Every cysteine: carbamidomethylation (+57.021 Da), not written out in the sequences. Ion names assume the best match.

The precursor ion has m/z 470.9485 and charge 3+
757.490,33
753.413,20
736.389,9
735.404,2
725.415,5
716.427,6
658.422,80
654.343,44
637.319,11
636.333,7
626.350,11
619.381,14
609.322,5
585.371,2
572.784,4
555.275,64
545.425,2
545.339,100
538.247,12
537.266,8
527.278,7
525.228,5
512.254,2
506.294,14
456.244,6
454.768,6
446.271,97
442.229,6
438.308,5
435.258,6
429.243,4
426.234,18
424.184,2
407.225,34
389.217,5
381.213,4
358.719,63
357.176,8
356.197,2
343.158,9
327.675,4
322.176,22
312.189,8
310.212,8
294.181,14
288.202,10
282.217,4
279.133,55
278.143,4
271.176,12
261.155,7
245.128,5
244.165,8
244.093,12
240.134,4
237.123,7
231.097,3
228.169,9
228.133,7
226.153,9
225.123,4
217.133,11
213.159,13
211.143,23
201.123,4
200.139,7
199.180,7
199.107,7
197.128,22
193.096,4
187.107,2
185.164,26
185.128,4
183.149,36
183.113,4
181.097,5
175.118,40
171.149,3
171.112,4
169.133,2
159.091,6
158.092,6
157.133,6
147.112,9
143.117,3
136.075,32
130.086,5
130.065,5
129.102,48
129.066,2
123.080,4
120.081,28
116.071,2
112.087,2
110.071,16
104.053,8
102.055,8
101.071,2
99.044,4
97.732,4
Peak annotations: 175.118 -> y1, 288.202 -> y2, 446.271 -> y4, 545.339 -> y5, 658.422 -> y6, 757.490 -> y7, 199.107 -> b2, 312.189 -> b3, 426.234 -> b4, 555.275 -> b5, 654.343 -> b6, 753.413 -> b7, 158.092 -> y1-17, 271.176 -> y2-17, 429.243 -> y4-17, 181.097 -> b2-18, 294.181 -> b3-18, 537.266 -> b5-18, 538.247 -> b5-17, 636.333 -> b6-18, 637.319 -> b6-17, 735.404 -> b7-18, 736.389 -> b7-17, 171.112 -> a2, 527.278 -> a5, 626.350 -> a6, 725.415 -> a7, 157.133 -> AI-28 internal, 185.128 -> AI internal, 185.164 -> VI-28 internal, 187.107 -> VS internal, 200.139 -> LN-28 internal, 213.159 -> VI internal, 228.133 -> LN internal, 244.093 -> NE internal, 343.158 -> NEV internal, 357.176 -> LNE internal, 442.229 -> NEVV internal, 456.244 -> LNEV internal, 102.055 -> imm E, 112.087 -> imm R-17
Candidates, best first: {"PTLNEVVIVSAIR": "high"}
Formula: C63H111N17O19 | Calculated monoisotopic mass: 1409.8242 Da | Precursor mass error: -0.4 ppm | Intensity explained: 54% | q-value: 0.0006 | Measured neutral mass: 1409.824 Da | Order taken from the database: P1-T2, S10-A11

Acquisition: organism=Mus musculus. Recorded for this sample: material: whole brain; genotype: wild type (Grb2 fl/fl control). enzyme=trypsin. Acquisition details: instrument Q Exactive Plus, fragmentation HCD.